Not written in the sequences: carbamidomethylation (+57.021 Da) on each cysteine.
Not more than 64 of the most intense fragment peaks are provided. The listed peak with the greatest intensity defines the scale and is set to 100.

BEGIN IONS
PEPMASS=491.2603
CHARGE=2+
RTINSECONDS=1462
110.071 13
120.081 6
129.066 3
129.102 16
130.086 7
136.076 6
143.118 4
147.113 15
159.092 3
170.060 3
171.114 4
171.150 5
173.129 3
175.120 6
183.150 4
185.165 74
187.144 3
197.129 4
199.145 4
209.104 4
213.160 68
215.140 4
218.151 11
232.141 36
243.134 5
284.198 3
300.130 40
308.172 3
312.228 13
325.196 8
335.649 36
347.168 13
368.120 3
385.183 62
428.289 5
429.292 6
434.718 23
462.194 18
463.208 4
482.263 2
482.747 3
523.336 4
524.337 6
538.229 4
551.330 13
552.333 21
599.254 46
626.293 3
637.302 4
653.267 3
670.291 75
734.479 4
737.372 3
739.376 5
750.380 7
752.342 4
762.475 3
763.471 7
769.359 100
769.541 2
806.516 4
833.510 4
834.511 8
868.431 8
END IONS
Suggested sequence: LVVAHDDGR
Match probability: 99%
Close rivals: nothing close
PTMs: none | Formula: C41H68N14O14 | Theoretical neutral mass: 980.5039 Da | Precursor error: +2.1 ppm | Observed mass: 980.506 Da
Peaks accounted for: y1 (175.120) | y2 (232.141) | y3 (347.168) | y4 (462.194) | y5 (599.254) | y5^2+ (300.130) | y6 (670.291) | y6^2+ (335.649) | y7 (769.359) | y7^2+ (385.183) | y8 (868.431) | y8^2+ (434.718) | b2 (213.160) | b3 (312.228) | b7 (750.380) | y6-NH3 (653.267) | a2 (185.165) | p-NH3^2+ (482.747) | int VA-CO (143.118) | int VA (171.114) | int VV-CO (171.150) | int VV (199.145) | int AH (209.104) | int VAH (308.172) | int HDD (368.120) | imm H (110.071)

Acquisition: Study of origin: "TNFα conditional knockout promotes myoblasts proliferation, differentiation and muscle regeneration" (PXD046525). Species: Mus musculus. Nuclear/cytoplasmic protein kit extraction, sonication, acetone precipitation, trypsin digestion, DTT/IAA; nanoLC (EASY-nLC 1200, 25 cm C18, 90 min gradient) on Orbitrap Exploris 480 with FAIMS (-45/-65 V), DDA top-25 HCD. Experimental condition: material: primary myoblasts; genotype: floxed control (Tnf flox); time: 2 days differentiation; extract: cytoplasmic protein fraction. Digestion of the proteins employed trypsin. MS instrument: Orbitrap Exploris 480 | fragmentation: HCD.